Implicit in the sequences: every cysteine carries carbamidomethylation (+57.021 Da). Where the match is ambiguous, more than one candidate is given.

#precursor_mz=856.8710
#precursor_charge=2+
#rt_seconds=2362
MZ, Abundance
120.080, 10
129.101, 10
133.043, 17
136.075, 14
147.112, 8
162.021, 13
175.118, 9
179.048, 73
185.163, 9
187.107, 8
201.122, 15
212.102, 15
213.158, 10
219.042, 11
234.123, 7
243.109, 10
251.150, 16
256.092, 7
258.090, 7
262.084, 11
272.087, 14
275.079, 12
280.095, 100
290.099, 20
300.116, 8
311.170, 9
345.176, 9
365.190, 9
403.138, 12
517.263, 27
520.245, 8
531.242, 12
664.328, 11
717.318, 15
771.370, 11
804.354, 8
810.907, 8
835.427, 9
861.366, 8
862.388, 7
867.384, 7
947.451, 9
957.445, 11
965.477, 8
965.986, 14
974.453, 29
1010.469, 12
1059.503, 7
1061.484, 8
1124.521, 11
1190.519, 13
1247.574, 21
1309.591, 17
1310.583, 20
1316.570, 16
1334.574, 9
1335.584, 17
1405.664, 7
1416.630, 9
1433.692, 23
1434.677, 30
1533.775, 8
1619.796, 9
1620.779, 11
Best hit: KCNQWSGLSEGSVTC
Chance of being right: 99%
PTMs: only the fixed ones
Error: -1.1 ppm
Matched intensity: 40%
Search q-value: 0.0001
Organism: Homo sapiens
Specificity: one end was not made by the enzyme
Order not fixed by the main ion series: K1-N3, G11-S12
Identified fragments: 133.043: imm. C(cam) | 179.048: y1 | 262.084: y2-18 | 280.095: y2 | 345.176: internal SGLS | 403.138: internal CNQ | 531.242: b4 | 717.318: b5 | 804.354: b6 | 861.366: b7 | 974.453: b8 | 1061.484: b9 | 1190.519: b10 | 1310.583: y12 | 1316.570: b12-18 | 1334.574: b12 | 1416.630: b13-17

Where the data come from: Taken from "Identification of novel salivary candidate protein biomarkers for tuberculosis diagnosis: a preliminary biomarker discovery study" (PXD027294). Organism: Homo sapiens. The sample: material: saliva. The proteins were cleaved with trypsin. Spectra were recorded on Q Exactive using HCD fragmentation.